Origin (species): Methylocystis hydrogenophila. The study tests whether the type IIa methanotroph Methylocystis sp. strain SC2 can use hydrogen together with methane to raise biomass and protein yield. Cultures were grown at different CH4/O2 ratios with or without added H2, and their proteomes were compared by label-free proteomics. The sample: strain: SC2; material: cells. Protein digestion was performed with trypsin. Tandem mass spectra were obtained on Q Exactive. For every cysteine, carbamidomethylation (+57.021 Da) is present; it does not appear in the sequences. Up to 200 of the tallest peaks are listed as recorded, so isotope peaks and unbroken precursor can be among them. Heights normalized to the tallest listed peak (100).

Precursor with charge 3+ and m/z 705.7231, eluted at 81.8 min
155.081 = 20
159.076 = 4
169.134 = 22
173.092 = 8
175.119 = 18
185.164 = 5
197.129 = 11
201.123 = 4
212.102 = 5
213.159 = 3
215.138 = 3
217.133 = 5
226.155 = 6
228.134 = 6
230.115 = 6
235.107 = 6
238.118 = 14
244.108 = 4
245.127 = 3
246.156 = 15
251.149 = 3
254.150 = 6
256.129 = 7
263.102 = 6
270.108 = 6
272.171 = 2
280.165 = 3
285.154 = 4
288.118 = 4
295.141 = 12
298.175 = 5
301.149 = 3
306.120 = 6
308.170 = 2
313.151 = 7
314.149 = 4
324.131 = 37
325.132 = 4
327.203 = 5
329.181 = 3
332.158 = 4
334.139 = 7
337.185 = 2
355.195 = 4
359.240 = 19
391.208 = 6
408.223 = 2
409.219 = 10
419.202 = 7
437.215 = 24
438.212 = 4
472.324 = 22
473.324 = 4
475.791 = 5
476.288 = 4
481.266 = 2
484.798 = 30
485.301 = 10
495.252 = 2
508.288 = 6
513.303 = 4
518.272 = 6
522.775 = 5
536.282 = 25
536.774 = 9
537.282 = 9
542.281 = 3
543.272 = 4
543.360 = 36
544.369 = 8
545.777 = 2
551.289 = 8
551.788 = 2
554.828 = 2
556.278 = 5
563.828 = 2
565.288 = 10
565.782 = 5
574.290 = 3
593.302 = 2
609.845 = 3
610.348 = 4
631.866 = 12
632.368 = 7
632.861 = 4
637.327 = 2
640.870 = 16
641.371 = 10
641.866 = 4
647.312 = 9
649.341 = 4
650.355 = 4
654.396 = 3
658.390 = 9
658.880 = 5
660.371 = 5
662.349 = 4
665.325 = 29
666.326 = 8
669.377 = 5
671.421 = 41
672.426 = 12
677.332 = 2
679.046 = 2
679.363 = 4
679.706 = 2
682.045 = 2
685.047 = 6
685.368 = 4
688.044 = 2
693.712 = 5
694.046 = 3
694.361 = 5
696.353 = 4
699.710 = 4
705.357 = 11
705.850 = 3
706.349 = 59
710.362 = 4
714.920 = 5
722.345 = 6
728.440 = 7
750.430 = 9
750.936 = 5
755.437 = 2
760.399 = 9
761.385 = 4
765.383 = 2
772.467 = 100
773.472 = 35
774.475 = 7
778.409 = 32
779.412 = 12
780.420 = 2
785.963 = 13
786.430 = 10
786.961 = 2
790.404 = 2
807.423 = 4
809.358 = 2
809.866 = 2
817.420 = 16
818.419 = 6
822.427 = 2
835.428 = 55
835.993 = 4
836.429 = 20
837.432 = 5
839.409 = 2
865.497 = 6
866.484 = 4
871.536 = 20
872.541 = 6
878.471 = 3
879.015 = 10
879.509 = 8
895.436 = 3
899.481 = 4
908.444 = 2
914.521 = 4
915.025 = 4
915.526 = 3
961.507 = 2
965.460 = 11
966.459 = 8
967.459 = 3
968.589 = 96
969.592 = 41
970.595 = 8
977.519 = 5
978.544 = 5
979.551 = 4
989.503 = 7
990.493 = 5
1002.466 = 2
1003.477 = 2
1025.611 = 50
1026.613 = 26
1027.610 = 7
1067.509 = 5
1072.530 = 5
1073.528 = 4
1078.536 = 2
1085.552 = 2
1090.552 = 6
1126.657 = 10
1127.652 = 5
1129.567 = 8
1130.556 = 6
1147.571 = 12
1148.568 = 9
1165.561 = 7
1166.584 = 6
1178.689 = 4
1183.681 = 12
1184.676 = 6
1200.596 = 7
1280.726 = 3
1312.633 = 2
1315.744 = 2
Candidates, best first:
1. EGHIVELGPGTGPVTQALLAR (99%)
Elemental formula: C93H155N27O29
Calculated mass: 2114.1484 Da
Cleavages seen: 18 of 20
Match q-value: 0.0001
Source protein: Phospholipid methyltransferase (EHO51_00845, A0A3G8M0E4)
Position in protein: 50-70
Observed mass: 2114.147 Da
Order not shown by the fragments: E1-H3
Peak assignments:
mz,ion
772.467,y7
968.589,y9
835.428,b8
1025.611,y10
671.421,y6
969.592,y9 iso1
324.131,b3
543.360,y5
773.472,y7 iso1
778.409,b7
484.798,y9 2+
665.325,b6
1026.613,y10 iso1
536.282,b5
437.215,b4
472.324,y4
169.134,int(PV-CO)
155.081,int(GP)
871.536,y8
836.429,b8 iso1
359.240,y3
175.119,y1
817.420,b8-H2O
640.870,y13 2+
246.156,y2
238.118,int(PGT-H2O)
1147.571,b12
779.412,b7 iso1
1183.681,y12
631.866,y13-H2O 2+
672.426,y6 iso1
197.129,int(PV)
409.219,a4
1126.657,y11
641.371,y13 2+ iso1
485.301,y9 2+ iso1
565.288,b12-H2O 2+
537.282,b5 iso1
647.312,b6-H2O
536.774,b11-H2O 2+
1148.568,b12 iso1
760.399,b7-H2O
970.595,y9 iso2
666.326,b6 iso1
544.369,y5 iso1
1129.567,b12-H2O
989.503,b10
313.151,int(GPGT)
256.129,int(PGT)
1027.610,y10 iso2
419.202,b4-H2O
774.475,y7 iso2
632.368,y13-H2O 2+ iso1
254.150,int(GPV)
818.419,b8-H2O iso1
1184.676,y12 iso1
1090.552,b11
872.541,y8 iso1
518.272,b5-H2O
508.288,a5
230.115,int(TQ)
306.120,b3-H2O
185.164,int(IV-CO)
660.371,y14-H2O 2+
212.102,int(GPG)
669.377,y14 2+
1127.652,y11 iso1
837.432,b8 iso2
298.175,int(PVT)
475.791,y9-H2O 2+
201.123,int(VT)
513.303,y10 2+
325.132,b3 iso1
355.195,int(TGPV)
473.324,y4 iso1
159.076,a2
213.159,int(IV)
280.165,int(PVT-H2O)
574.290,b12 2+
301.149,int(TQA)
329.181,int(VTQ)
251.149,int(HI)
654.396,y6-NH3
1280.726,y13
637.327,a6
554.828,y11-H2O 2+
308.170,int(GHI)
822.427,b17 2+
961.507,a10
545.777,b11 2+
495.252,b10 2+
755.437,y7-NH3
563.828,y11 2+
780.420,b7 iso2